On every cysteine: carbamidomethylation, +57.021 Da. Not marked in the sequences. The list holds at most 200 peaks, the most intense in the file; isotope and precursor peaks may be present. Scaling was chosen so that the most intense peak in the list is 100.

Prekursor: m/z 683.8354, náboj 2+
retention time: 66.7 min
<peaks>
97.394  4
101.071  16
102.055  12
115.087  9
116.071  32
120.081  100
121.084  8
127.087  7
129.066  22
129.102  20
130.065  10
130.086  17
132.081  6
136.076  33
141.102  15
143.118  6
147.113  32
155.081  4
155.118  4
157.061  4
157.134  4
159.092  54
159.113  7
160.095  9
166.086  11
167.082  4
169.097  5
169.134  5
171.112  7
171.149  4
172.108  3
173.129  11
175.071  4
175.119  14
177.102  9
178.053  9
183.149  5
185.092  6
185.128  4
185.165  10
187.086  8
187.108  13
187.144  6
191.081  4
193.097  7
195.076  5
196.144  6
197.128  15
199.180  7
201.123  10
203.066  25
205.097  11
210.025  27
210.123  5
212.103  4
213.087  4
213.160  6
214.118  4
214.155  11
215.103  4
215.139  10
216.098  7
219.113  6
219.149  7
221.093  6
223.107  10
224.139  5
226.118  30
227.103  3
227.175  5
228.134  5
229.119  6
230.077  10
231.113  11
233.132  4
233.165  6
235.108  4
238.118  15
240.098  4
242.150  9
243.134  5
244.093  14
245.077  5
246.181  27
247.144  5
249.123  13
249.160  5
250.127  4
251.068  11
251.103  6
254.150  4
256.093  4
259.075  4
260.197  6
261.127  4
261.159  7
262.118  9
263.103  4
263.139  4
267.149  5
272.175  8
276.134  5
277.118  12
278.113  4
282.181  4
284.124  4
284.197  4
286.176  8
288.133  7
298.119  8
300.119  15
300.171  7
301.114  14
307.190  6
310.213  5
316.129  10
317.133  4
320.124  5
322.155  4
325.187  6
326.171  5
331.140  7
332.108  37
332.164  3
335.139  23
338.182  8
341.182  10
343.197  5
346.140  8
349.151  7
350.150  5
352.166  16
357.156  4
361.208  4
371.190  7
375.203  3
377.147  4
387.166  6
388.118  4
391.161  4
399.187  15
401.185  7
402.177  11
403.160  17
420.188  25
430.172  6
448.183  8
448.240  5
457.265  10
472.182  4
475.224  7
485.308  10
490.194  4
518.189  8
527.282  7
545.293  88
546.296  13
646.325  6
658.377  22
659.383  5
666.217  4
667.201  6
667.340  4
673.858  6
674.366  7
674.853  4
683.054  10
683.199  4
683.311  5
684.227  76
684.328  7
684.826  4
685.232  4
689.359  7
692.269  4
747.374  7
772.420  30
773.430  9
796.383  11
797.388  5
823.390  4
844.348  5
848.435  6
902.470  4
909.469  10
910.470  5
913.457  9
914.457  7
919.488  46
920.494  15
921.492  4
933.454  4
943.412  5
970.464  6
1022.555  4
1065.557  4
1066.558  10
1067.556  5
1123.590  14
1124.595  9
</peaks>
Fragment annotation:
147.113,y1 +K
246.181,y2 +V
361.208,y3 +D
448.240,y4 +S
545.293,y5 +P
658.377,y6 +L
772.420,y7 +N
919.488,y8 +F
1066.558,y9 +F
129.066,b2 +AG
244.093,b3 +D
301.114,b4 +G
448.183,b5 +F
129.102,y1-H2O
130.086,y1-NH3
343.197,y3-H2O
527.282,y5-H2O
902.470,y8-NH3
430.172,b5-H2O
692.269,b7-NH3
101.071,a2
216.098,a3
420.188,a5
230.077,int. GDG
300.119,int. PSD
320.124,int. DGF
325.187,int. NLP
352.166,int. GFF
375.203,int. FNL
377.147,int. GDGF
399.187,int. PSDV
120.081,imm. F
121.084,imm. F 13C
546.296,y5 13C
659.383,y6 13C
920.494,y8 13C
921.492,y8 13C2
1067.556,y9 13C
Possible identities:
* AGDGFFNLPSDVK | confident, 99%
Elemental formula: C62H91N15O20; Calculated monoisotopic mass: 1365.6565 Da; Bond coverage: 11 of 12; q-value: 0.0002; Protein match: Fe2OG dioxygenase domain-containing protein (PLOB_00027181, A0ABN8NUQ2); Protein positions: 64-76; Neutral mass: 1365.656 Da

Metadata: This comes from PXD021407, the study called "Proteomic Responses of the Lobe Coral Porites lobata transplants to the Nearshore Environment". The biological source of the sample is Porites lobata. Sample conditions: material: coral fragment; extract: host S9 post-mitochondrial protein fraction, tryptic digest. Digestion protease: trypsin. Setup: Q Exactive, HCD.